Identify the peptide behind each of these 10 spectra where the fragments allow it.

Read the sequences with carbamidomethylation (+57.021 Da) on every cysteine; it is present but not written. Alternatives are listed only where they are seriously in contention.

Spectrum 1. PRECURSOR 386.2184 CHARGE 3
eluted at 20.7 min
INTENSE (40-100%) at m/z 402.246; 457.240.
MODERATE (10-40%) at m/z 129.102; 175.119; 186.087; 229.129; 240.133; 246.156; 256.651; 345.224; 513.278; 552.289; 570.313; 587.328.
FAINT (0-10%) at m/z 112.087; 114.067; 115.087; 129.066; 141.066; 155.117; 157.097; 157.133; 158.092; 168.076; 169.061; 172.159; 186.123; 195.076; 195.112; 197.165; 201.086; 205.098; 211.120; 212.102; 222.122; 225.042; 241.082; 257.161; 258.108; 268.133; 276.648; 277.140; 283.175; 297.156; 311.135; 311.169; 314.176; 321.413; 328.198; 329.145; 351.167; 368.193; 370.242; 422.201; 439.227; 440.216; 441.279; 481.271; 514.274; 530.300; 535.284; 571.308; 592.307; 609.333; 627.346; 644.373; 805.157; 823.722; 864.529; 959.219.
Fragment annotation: 112.087 (immonium R-NH3); 129.102 (internal-GV-CO); 157.097 (internal-GV); 158.092 (y1-NH3); 175.119 (y1); 186.087 (internal-GQ); 201.086 (internal-EA); 229.129 (y2-NH3); 240.133 (b2-NH3); 246.156 (y2); 257.161 (b2); 258.108 (internal-QE); 311.135 (internal-QEA-H2O); 314.176 (b6²⁺); 328.198 (y3-NH3); 329.145 (internal-QEA); 345.224 (y3); 368.193 (b3-H2O); 402.246 (y4); 439.227 (b4-H2O); 440.216 (b4-NH3); 457.240 (b4); 513.278 (y5-NH3); 530.300 (y5); 587.328 (y6); 609.333 (b6-H2O); 627.346 (b6)
Peptide call: KQEALGQGVAR - 99%
Chemical formula: C48H85N17O16 | Calculated monoisotopic mass: 1155.6360 Da | Source protein: Prickle-like protein 4 (PRICKLE4, Q2TBC4) | Position in protein: 63-73

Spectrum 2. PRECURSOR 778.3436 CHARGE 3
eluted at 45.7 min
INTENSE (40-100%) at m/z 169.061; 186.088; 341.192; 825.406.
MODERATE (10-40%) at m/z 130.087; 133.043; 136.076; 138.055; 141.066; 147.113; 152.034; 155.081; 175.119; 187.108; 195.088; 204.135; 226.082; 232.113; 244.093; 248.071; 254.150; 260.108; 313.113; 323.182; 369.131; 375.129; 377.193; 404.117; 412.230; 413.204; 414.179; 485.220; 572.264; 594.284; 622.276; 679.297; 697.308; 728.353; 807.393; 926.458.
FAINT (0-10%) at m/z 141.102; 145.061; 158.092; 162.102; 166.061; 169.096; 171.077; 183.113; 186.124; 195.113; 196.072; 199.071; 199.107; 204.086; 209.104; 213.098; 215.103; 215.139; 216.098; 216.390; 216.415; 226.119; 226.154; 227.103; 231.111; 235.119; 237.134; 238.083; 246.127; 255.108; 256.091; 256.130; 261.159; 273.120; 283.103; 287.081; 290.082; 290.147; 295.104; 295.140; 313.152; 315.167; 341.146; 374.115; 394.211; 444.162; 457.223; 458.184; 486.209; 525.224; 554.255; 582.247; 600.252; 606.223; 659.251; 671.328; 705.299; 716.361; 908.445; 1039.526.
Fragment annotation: 130.087 (y1-NH3); 133.043 (immonium C(cam)); 147.113 (y1); 158.092 (a2); 169.061 (b2-NH3); 186.088 (b2); 186.124 (y2-H2O); 187.108 (y2-NH3); 204.135 (y2); 254.150 (internal-PGV); 255.108 (b3-H2O); 256.091 (b3-NH3); 256.130 (internal-TPG); 273.120 (b3); 313.113 (b4-NH3); 323.182 (y3-H2O); 341.192 (y3); 412.230 (y4); 413.204 (y8²⁺); 414.179 (internal-PGVC); 485.220 (internal-PGVCA); 572.264 (y5); 622.276 (internal-PGVCAH); 659.251 (b7-NH3); 671.328 (y6); 728.353 (y7); 825.406 (y8); 908.445 (y9-H2O); 926.458 (y9); 1039.526 (y10)
Peptide call: GQSGSCVDVNECLTPGVCAHGK isolated at M+1 - 90%
Chemical formula: C92H150N30O35S3 | Calculated monoisotopic mass: 2331.0042 Da | Source protein: Latent-transforming growth factor beta-binding protein 2 (LTBP2, Q14767) | Position in protein: 1003-1024

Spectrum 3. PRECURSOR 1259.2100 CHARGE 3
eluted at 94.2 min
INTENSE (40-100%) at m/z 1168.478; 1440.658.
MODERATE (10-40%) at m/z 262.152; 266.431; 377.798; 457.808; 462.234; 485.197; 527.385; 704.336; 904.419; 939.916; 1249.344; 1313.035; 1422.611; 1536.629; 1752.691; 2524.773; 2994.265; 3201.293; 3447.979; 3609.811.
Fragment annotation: 262.152 (y2); 462.234 (y4); 485.197 (internal-PSGNE); 704.336 (y6); 904.419 (y8); 1168.478 (y21²⁺); 1440.658 (b15); 1536.629 (y13); 1752.691 (y15); 2994.265 (y29)
Peptide call: AKQEPEVN[+0.9840]GGSGDAVPSGNEVSENMEEEAENQAESR - 55% or AKQ[+0.9840]EPEVNGGSGDAVPSGNEVSENMEEEAENQAESR - 5%
The fragments leave the site open.

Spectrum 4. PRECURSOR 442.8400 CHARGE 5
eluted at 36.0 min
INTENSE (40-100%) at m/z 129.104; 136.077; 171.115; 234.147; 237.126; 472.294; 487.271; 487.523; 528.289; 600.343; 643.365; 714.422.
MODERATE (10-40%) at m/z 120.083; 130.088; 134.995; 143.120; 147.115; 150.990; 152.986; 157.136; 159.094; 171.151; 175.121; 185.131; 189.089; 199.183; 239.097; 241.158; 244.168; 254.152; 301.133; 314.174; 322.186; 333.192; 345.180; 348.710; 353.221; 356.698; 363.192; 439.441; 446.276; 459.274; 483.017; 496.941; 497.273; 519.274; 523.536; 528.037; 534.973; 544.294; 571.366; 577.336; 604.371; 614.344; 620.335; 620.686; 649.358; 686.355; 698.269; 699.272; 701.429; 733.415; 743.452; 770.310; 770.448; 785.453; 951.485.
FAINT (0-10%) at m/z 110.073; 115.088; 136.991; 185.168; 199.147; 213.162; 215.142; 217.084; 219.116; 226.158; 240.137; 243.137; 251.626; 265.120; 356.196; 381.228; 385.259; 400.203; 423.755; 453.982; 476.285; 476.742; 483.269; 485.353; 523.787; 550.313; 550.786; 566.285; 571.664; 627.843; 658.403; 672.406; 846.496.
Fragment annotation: 129.104 (y1-H2O); 130.088 (y1-NH3); 136.077 (immonium Y); 147.115 (y1); 234.147 (y2); 237.126 (a2); 265.120 (b2); 345.180 (y3-H2O); 363.192 (y3); 423.755 (y7²⁺); 439.441 (prec-NH3⁵⁺); 459.274 (y8²⁺); 496.941 (y13³⁺); 497.273 (y13³⁺ isotope); 550.313 (y10-NH3²⁺); 577.336 (y15³⁺); 604.371 (y5); 614.344 (y11-H2O²⁺); 649.358 (y17³⁺); 733.415 (y6); 846.496 (y7)
Peptide call: TYSEKLDKEQAALEKIESK - 99%
Chemical formula: C96H160N24O35 | Calculated monoisotopic mass: 2209.1478 Da | Source protein: Coiled-coil domain-containing protein 93 (CCDC93, Q567U6) | Position in protein: 359-377

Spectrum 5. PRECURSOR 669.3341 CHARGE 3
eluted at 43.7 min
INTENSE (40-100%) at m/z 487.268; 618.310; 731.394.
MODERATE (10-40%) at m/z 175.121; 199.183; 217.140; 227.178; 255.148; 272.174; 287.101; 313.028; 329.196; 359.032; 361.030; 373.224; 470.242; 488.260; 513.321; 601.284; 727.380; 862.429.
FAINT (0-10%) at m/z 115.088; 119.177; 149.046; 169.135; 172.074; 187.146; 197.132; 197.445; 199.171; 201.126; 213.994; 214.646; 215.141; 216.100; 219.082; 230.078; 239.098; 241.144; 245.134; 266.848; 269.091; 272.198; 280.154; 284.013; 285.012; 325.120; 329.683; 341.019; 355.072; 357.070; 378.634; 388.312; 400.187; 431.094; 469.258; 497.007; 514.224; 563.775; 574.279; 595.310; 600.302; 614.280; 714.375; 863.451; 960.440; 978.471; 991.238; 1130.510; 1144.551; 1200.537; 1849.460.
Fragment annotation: 172.074 (internal-GN); 175.121 (y1); 187.146 (internal-TL-CO); 197.132 (internal-TL-H2O); 199.183 (a2); 201.126 (internal-LS); 215.141 (internal-TL); 216.100 (internal-SQ); 217.140 (internal-ML-CO); 227.178 (b2); 230.078 (internal-ND); 245.134 (internal-ML); 255.148 (y2-NH3); 272.174 (y2); 287.101 (internal-GND); 373.224 (y3); 400.187 (internal-LGND); 469.258 (y4-H2O); 470.242 (y4-NH3); 487.268 (y4); 600.302 (y5-H2O); 601.284 (y5-NH3); 618.310 (y5); 714.375 (y6-NH3); 731.394 (y6); 862.429 (y7); 960.440 (y8-NH3); 1130.510 (y10-H2O); 1144.551 (b11)
Peptide call: LLSN[+0.9840]SQTLGNDMLMNTPR - 50% or LLSNSQ[+0.9840]TLGNDMLMNTPR - 30% or LLSNSQTLGN[+0.9840]DMLMNTPR - 5%
The fragments leave the site open.
Source protein: TIMELESS-interacting protein (TIPIN, Q9BVW5) | Position in protein: 218-235

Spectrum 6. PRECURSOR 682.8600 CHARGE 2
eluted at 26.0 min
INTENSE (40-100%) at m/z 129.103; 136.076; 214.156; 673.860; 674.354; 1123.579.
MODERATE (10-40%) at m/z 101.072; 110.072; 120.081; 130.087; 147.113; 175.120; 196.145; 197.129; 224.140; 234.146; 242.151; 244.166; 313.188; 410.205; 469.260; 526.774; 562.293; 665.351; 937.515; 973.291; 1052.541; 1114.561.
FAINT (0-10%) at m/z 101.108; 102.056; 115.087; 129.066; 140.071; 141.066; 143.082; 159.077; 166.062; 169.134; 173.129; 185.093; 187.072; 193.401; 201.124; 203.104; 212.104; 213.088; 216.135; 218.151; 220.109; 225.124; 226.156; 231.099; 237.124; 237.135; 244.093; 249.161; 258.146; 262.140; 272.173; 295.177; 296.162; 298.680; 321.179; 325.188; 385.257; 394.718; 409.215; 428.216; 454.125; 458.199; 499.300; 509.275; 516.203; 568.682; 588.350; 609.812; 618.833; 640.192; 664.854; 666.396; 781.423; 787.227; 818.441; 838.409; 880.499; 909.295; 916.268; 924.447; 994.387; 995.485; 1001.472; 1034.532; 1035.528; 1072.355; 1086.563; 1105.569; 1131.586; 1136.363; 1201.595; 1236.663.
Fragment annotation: 101.072 (a1); 101.108 (immonium K); 129.103 (y1-H2O); 130.087 (y1-NH3); 136.076 (immonium Y); 147.113 (y1); 159.077 (internal-AN[+0.9840]-CO); 173.129 (internal-IS-CO); 187.072 (internal-AN[+0.9840]); 201.124 (internal-IS); 214.156 (a2); 216.135 (y2-H2O); 224.140 (b2-H2O); 225.124 (b2-NH3); 234.146 (y2); 242.151 (b2); 244.093 (internal-AN[+0.9840]G); 295.177 (b3-H2O); 296.162 (b3-NH3); 313.188 (b3); 410.205 (b4-H2O); 428.216 (b4); 469.260 (y8²⁺); 526.774 (y9²⁺); 562.293 (y10²⁺); 609.812 (b11²⁺); 618.833 (y11²⁺); 666.396 (y5); 673.860 (prec-H2O²⁺); 674.354 (prec-NH3²⁺); 781.423 (y6); 838.409 (b8-NH3); 880.499 (y7); 937.515 (y8); 1001.472 (b9-NH3); 1034.532 (y9-H2O); 1035.528 (y9-H2O isotope); 1052.541 (y9); 1105.569 (y10-H2O); 1114.561 (b10-NH3); 1123.579 (y10); 1131.586 (b10); 1201.595 (b11-NH3); 1236.663 (y11)
Peptide call: QLAN[+0.9840]GVDRYISK - 99%
Chemical formula: C59H97N17O20 | Calculated monoisotopic mass: 1363.7096 Da | Source protein: Complement C3 (C3, P01024) | Position in protein: 1420-1431

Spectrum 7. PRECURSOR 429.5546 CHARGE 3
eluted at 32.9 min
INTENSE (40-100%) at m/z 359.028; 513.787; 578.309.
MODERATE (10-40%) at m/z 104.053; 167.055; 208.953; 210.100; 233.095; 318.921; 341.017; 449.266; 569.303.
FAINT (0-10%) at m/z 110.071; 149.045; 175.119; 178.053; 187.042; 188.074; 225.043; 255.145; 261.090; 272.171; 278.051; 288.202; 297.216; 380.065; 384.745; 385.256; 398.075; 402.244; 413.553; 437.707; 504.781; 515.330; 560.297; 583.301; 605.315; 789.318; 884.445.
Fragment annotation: 104.053 (immonium M); 175.119 (y1); 233.095 (a2); 255.145 (y2-NH3); 261.090 (b2); 272.171 (y2); 384.745 (y6²⁺); 385.256 (y3); 449.266 (y7²⁺); 504.781 (y8-H2O²⁺); 513.787 (y8²⁺); 569.303 (y9-H2O²⁺); 578.309 (y9²⁺); 789.318 (b6)
Peptide call: MEEERNIIPR - 99%
Chemical formula: C53H91N17O18S | Calculated monoisotopic mass: 1285.6449 Da | Source protein: AT-rich interactive domain-containing protein 4B (ARID4B, Q4LE39) | Position in protein: 441-450

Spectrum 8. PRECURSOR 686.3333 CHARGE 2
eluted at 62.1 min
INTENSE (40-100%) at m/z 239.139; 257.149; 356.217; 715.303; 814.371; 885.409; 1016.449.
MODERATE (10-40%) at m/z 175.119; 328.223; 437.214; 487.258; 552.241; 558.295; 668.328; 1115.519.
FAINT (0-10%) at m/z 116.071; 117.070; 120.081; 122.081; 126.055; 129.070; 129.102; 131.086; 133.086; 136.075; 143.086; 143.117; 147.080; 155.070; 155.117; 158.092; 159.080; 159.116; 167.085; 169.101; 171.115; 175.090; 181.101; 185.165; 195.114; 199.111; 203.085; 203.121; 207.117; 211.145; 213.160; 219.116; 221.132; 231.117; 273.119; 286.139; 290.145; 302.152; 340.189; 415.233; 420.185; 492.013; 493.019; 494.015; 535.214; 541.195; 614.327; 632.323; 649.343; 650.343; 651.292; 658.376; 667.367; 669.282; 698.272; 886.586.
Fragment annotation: 116.071 (a1); 120.081 (immonium F); 136.075 (immonium Y); 158.092 (y1-NH3); 175.090 (internal-MA-CO); 175.119 (y1); 185.165 (internal-LV-CO); 203.085 (internal-MA); 203.121 (internal-VM-CO); 213.160 (internal-LV); 231.117 (internal-VM); 239.139 (b2-H2O); 257.149 (b2); 273.119 (y2-NH3); 290.145 (y2); 302.152 (internal-VMA); 328.223 (a3); 356.217 (b3); 420.185 (y3-NH3); 437.214 (y3); 487.258 (b4); 535.214 (y4-NH3); 541.195 (internal-YDFD); 552.241 (y4); 558.295 (b5); 698.272 (y5-NH3); 715.303 (y5); 814.371 (y6); 885.409 (y7); 1016.449 (y8); 1115.519 (y9)
Peptide call: [+42.0106]-TLVMAVYDFDR - 99%
Chemical formula: C62H94N14O19S | Calculated monoisotopic mass: 1370.6540 Da | Source protein: Synaptotagmin-1 (SYT1, P21579) | Position in protein: 224-234

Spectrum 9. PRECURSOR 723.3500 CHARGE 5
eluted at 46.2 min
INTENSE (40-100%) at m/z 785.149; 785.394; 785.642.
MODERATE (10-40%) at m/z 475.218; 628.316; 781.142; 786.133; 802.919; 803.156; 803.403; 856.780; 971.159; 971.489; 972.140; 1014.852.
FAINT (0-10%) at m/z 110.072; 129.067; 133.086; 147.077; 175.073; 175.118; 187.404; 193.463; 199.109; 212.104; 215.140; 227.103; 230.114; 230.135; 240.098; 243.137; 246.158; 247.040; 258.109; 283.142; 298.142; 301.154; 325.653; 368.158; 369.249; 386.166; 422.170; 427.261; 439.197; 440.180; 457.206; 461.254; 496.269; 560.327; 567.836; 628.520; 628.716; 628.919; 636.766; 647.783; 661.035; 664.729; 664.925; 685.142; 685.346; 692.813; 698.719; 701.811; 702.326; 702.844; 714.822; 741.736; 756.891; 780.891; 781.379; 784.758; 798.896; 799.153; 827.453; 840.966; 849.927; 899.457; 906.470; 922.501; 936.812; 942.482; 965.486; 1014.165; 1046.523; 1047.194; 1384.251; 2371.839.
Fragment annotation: 110.072 (immonium H); 147.077 (a2); 175.073 (b2); 175.118 (y1); 246.158 (y2); 258.109 (b3-H2O); 386.166 (b4-H2O); 457.206 (b5-H2O); 475.218 (b5); 567.836 (y10²⁺); 661.035 (y17³⁺); 698.719 (y18³⁺); 741.736 (y19³⁺); 784.758 (y20³⁺); 840.966 (y15²⁺); 899.457 (y23³⁺); 922.501 (y16²⁺); 971.159 (y25³⁺); 971.489 (y25³⁺ isotope); 1014.165 (y26³⁺); 1046.523 (y27³⁺)
Peptide call: SSTQAPESQESQEELHYATLNFPGVRPRPEAR isolated at M+1 - 40% or SSTQAPESQ[+0.9840]ESQEELHYATLNFPGVRPRPEAR - 25% or SSTQAPESQESQ[+0.9840]EELHYATLNFPGVRPRPEAR - 20%
Source protein: Sialic acid-binding Ig-like lectin 10 (SIGLEC10, Q96LC7) | Position in protein: 651-682

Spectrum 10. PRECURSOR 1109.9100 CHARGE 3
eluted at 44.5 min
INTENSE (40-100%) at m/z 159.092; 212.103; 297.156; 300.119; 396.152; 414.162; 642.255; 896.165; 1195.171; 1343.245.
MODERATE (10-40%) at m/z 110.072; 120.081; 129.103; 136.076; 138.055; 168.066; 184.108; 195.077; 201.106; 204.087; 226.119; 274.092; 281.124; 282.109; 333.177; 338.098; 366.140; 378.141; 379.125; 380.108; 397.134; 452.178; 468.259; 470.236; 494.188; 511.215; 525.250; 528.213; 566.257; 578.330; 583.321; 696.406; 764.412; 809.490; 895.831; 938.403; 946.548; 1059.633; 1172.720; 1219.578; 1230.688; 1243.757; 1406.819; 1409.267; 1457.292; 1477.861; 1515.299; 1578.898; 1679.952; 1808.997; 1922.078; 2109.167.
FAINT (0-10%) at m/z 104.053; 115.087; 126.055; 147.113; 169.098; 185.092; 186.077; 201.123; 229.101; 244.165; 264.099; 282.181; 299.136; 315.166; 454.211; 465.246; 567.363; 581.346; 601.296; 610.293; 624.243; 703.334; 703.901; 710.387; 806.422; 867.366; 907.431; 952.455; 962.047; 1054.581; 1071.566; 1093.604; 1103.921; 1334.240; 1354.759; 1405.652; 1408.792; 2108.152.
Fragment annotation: 104.053 (immonium M); 110.072 (immonium H); 129.103 (y1-H2O); 136.076 (immonium Y); 147.113 (y1); 159.092 (immonium W); 169.098 (internal-AP); 184.108 (a2); 185.092 (internal-PS); 195.077 (b2-NH3); 201.106 (internal-PM-CO); 212.103 (b2); 226.119 (internal-PQ); 229.101 (internal-PM); 281.124 (b3-H2O); 282.109 (b3-NH3); 282.181 (internal-PAL); 297.156 (internal-PQA); 299.136 (b3); 300.119 (internal-PSD); 315.166 (y3-H2O); 333.177 (y3); 396.152 (b4-H2O); 397.134 (b4-NH3); 414.162 (b4); 454.211 (internal-PMPQ); 465.246 (internal-PQAPA); 468.259 (internal-PALW); 470.236 (y4); 494.188 (b5-NH3); 511.215 (b5); 525.250 (internal-PMPQA); 528.213 (internal-PSDPM); 578.330 (internal-PQAPAL); 581.346 (internal-PALWI); 583.321 (y5); 624.243 (b6-H2O); 642.255 (b6); 696.406 (y6); 710.387 (internal-PALWIE); 809.490 (y7); 867.366 (b8); 938.403 (b9); 946.548 (y8); 1054.581 (y18²⁺); 1059.633 (y9); 1071.566 (y29³⁺); 1172.720 (y10); 1195.171 (y21²⁺); 1219.578 (b12); 1230.688 (y22²⁺); 1243.757 (y11); 1334.240 (y24-H2O²⁺); 1343.245 (y24²⁺); 1405.652 (b13); 1406.819 (y12); 1457.292 (y26²⁺); 1477.861 (y13); 1578.898 (y14); 1679.952 (y15); 1808.997 (y16); 1922.078 (y17); 2108.152 (y18); 2109.167 (y18 isotope)
Peptide call: NPSDPMPQAPALWIETTAYALLHLLLHEGK isolated at M+1 - 90%
Chemical formula: C153H236N38O43S | Calculated monoisotopic mass: 3325.7169 Da

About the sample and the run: The biological source of the sample is Homo sapiens. The peptides result from digestion with trypsin. Dissociation method: HCD.